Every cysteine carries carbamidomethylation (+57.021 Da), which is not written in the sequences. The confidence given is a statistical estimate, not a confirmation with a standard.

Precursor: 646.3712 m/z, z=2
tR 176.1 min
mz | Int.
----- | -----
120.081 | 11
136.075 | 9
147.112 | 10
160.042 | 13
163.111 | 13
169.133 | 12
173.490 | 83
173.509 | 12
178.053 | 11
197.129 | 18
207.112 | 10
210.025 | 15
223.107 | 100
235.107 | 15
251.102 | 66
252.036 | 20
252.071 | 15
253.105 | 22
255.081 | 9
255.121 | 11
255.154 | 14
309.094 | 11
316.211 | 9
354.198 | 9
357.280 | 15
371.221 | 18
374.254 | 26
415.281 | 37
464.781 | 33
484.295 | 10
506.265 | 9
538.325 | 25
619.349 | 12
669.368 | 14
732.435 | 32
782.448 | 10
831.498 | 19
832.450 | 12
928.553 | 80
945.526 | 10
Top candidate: SYLPVILDMIK
Estimated confidence: 99%
Monoisotopic mass: 1290.7257 Da | Error: +1.6 ppm | Matched intensity: 50% | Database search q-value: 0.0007 | Neutral mass: 1290.728 Da | Specificity: one end was not made by the enzyme
Marked peaks: 136.075 = Imm-Y, 147.112 = y1+, 169.133 = int. PV-CO, 197.129 = int. PV, 223.107 = a2+, 251.102 = b2+, 464.781 = y8++, 506.265 = y4+, 538.325 = int. PVILD, 619.349 = y5+, 669.368 = int. PVILDM, 732.435 = y6+, 831.498 = y7+, 928.553 = y8+

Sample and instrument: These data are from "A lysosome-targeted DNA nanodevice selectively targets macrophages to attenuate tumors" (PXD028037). The sample originates from Mus musculus. Cleavage enzyme: trypsin. Instrument: Orbitrap Fusion Lumos; fragmentation: HCD.